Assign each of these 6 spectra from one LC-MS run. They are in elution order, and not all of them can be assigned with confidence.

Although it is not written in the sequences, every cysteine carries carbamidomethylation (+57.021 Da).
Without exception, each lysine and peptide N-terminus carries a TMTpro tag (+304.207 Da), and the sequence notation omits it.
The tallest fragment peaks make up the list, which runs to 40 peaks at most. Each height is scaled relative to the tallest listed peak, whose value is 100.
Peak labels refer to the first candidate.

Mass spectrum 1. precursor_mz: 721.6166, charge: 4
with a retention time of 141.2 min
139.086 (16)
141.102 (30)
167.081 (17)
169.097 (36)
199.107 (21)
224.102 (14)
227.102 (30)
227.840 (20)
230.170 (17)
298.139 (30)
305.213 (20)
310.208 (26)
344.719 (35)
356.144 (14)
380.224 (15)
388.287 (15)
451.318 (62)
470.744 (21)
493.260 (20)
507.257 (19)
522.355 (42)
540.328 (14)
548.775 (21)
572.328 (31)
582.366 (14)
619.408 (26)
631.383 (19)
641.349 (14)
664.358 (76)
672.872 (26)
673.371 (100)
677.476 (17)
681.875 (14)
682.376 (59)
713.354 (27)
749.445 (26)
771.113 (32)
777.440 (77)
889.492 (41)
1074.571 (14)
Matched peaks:
451.318 y1
572.328 y7^2
664.358 b4
777.440 b5
1074.571 b8
540.328 y7-64^2
749.445 a5
298.139 int(PAE)
356.144 int(EPE)
305.213 intact tag
Proposed peptide: NTSGLPAEPESVSS(+79.97)PPTLHM(+15.99)K
Assignment confidence: tentative
Alternatives: NTSGLPAEPESVS(+79.97)SPPTLHM(+15.99)K (doubtful); NTSGLPAEPES(+79.97)VSSPPTLHM(+15.99)K (doubtful)

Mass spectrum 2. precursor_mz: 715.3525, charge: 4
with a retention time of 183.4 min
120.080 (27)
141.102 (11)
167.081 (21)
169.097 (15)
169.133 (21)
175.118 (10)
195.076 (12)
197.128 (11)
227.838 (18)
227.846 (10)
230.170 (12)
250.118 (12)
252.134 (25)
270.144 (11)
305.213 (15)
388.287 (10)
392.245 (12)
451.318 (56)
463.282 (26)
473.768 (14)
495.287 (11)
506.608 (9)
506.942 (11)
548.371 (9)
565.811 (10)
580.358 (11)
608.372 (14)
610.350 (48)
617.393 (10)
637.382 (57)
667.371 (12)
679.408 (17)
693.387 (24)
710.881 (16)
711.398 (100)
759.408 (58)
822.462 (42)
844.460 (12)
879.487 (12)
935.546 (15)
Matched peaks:
451.318 y1
580.358 y2
637.382 y3
822.462 y5
935.546 y6
392.245 b1
463.282 b2
610.350 b3
711.398 b4
879.487 b6
693.387 b4-18
141.102 int(PA-28)
169.097 int(PA)
169.133 int(PV-28)
197.128 int(PV)
252.134 int(TPA-18)
270.144 int(TPA)
495.287 int(PVLGQ)
120.080 immonium F
305.213 intact tag
Proposed peptide: SAFTPATATGSS(+79.97)PS(+79.97)PVLGQGEK
Assignment confidence: doubtful
Alternatives: SAFTPAT(+79.97)ATGSS(+79.97)PSPVLGQGEK (doubtful); SAFTPAT(+79.97)ATGSSPS(+79.97)PVLGQGEK (doubtful); SAFTPATATGS(+79.97)S(+79.97)PSPVLGQGEK (doubtful)

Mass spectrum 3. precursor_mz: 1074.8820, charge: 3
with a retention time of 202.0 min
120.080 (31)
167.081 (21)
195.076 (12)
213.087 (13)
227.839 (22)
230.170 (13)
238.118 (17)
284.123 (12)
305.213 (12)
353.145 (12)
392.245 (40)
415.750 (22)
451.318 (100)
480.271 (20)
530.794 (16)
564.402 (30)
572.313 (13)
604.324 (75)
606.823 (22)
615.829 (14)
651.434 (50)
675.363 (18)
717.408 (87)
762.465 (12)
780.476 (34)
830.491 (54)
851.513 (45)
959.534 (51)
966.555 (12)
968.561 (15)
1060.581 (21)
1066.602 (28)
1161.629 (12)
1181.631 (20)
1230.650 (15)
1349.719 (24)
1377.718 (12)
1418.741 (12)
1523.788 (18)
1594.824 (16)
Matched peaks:
451.318 y1
564.402 y2
651.434 y3
780.476 y4
851.513 y5
1066.602 y7
392.245 b1
604.324 b3
717.408 b4
830.491 b5
959.534 b6
1060.581 b7
1161.629 b8
1523.788 b11
1594.824 b12
762.465 y4-18
1230.650 b9-18
1377.718 b10-18
213.087 int(PD)
120.080 immonium F
305.213 intact tag
Proposed peptide: SPDILETTSFQALS(+79.97)PANSQAESIK
Assignment confidence: fairly confident
Alternatives: none
Chemical formula: C125[13C]14H227N30[15N]4O50P | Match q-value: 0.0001 | Order not fixed by the main ion series: P2-D3, S9-Q11, L13-N17, S18-Q19

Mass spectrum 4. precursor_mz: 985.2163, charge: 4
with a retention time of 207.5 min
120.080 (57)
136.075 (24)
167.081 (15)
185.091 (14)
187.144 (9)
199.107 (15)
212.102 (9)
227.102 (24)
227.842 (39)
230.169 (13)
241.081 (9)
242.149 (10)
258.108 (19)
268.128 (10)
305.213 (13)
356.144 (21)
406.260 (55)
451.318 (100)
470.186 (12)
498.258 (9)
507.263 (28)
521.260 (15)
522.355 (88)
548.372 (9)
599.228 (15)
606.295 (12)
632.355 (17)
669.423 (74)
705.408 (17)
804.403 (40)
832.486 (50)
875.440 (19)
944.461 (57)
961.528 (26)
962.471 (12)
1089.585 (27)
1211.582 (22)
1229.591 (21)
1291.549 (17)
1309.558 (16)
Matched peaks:
451.318 y1
522.355 y2
669.423 y3
832.486 y4
961.528 y5
1089.585 y6
406.260 b1
632.355 b3
804.403 b5
875.440 b6
944.461 b7-98
1229.591 b10-98
1309.558 b10-18
167.081 int(PS-18)
185.091 int(PS)
199.107 int(TP)
227.102 int(PE)
242.149 int(IQ)
258.108 int(QE)
356.144 int(PEE)
470.186 int(PEEN)
599.228 int(PEENE)
120.080 immonium F
136.075 immonium Y
305.213 intact tag
Proposed peptide: TPEGDAS(+79.97)PSTPEENETTTTSAFTIQEYFAK
Assignment confidence: tentative
Alternatives: TPEGDASPS(+79.97)TPEENETTTTSAFTIQEYFAK (doubtful); TPEGDASPST(+79.97)PEENETTTTSAFTIQEYFAK (doubtful)

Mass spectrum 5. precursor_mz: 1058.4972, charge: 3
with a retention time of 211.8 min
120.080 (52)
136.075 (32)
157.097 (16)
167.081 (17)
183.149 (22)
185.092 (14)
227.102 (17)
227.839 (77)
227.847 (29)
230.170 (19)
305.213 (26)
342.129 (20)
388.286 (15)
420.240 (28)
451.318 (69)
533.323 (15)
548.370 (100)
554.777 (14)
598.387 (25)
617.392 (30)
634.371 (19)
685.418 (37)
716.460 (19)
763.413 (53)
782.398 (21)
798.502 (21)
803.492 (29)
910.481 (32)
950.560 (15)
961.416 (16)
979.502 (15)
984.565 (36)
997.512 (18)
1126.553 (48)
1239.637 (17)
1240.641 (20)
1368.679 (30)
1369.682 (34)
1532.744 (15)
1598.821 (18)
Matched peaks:
451.318 y1
548.370 y2
420.240 b1
533.323 b2
634.371 b3
763.413 b4
910.481 b5
997.512 b6
1126.553 b7
1239.637 b8
1368.679 b9
617.392 y3-98
716.460 y4-98
803.492 y5-98
950.560 y6-98
979.502 b6-18
120.080 immonium F
136.075 immonium Y
305.213 intact tag
1240.641 b8 isotope
1369.682 b9 isotope
Proposed peptide: DLTEFSELEYSEM(+15.99)GSSFSVS(+79.97)PK
Assignment confidence: confident
Alternatives: none
Chemical formula: C124[13C]14H212N25[15N]4O51PS | Order not fixed by the main ion series: Y10-S20

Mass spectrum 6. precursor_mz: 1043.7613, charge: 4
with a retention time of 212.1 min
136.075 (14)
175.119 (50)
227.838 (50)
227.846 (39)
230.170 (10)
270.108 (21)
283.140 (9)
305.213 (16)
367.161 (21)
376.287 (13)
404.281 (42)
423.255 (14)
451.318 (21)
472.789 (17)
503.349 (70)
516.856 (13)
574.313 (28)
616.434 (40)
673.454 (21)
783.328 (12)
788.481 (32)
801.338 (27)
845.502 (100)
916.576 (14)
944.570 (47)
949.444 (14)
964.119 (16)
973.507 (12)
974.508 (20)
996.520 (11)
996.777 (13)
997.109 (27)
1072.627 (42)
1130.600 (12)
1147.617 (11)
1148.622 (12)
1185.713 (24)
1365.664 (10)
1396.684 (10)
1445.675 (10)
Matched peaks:
175.119 y1
1147.617 y10
574.313 y10^2
404.281 b1
503.349 b2
616.434 b3
673.454 b4
788.481 b5
845.502 b6
944.570 b7
1072.627 b8
1185.713 b9
1130.600 y10-17
376.287 a1
916.576 a7
270.108 int(PGD)
367.161 int(PPGD)
136.075 immonium Y
305.213 intact tag
1148.622 y10 isotope
Proposed peptide: VVLGDGVQLPPGDYSTT(+79.97)PGGTLFSTT(+79.97)PGGTRIIYDR
Assignment confidence: doubtful
Alternatives: VVLGDGVQLPPGDYSTT(+79.97)PGGTLFS(+79.97)TTPGGTRIIYDR (doubtful); VVLGDGVQLPPGDYS(+79.97)TTPGGTLFSTT(+79.97)PGGTRIIYDR (doubtful); VVLGDGVQLPPGDYSTTPGGTLFS(+79.97)TT(+79.97)PGGTRIIYDR (doubtful)

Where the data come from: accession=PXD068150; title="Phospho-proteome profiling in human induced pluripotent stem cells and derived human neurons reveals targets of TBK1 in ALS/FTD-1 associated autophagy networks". The analysed material came from Homo sapiens. Sample details: method: TMTpro 18-plex, Orbitrap HCD MS2. Protein cleavage by trypsin. Method used for fragmentation: HCD.